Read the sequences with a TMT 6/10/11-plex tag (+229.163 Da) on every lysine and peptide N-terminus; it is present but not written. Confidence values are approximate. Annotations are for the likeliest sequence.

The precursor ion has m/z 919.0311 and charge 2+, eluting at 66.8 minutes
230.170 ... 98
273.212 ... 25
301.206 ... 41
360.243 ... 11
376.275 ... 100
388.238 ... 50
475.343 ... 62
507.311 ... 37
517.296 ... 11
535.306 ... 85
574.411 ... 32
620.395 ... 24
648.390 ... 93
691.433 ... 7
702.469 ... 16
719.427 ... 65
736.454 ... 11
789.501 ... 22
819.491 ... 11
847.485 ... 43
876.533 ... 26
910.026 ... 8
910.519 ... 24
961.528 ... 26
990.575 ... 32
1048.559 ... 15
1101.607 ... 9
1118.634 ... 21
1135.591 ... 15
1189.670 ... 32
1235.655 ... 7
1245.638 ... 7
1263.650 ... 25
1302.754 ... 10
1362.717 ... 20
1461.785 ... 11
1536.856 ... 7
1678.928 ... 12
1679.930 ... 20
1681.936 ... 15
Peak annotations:
  230.170 tag ion
  273.212 a1
  301.206 b1
  360.243 a2
  376.275 y1
  388.238 b2
  475.343 y2
  507.311 a3
  517.296 b3-H2O
  535.306 b3
  574.411 y3
  620.395 a4
  648.390 b4
  691.433 a5
  702.469 y4
  719.427 b5
  789.501 y5
  819.491 a6
  847.485 b6
  876.533 y6
  910.026 prec-H2O²⁺
  910.519 prec-NH3²⁺
  961.528 b7
  990.575 y7
  1048.559 b8
  1101.607 y8-NH3
  1118.634 y8
  1135.591 b9
  1189.670 y9
  1235.655 a10
  1245.638 b10-H2O
  1263.650 b10
  1302.754 y10
  1362.717 b11
  1461.785 b12
  1536.856 y12
Match: ASFLAQNSSQVVK
Certainty: 99%
Chemical formula: C76[13C]8H139N19[15N]2O24 | Calculated monoisotopic mass: 1836.0511 Da | Error: -1.9 ppm | Intensity explained: 95% | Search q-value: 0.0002 | Protein match: V-type proton ATPase subunit H (VhaSFD, Q9V3J1) | Neutral mass: 1836.048 Da | Stretches of unproven order: none

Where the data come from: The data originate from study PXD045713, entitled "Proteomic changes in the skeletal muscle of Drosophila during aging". Sample species: Drosophila melanogaster. Recorded for this sample: run type: fraction series; strain: w1118; material: thorax (skeletal muscle), male; mixed conditions: age 1 week and 8 weeks; fraction: 5. Proteolysis was carried out with trypsin. Acquired on Orbitrap Fusion with HCD.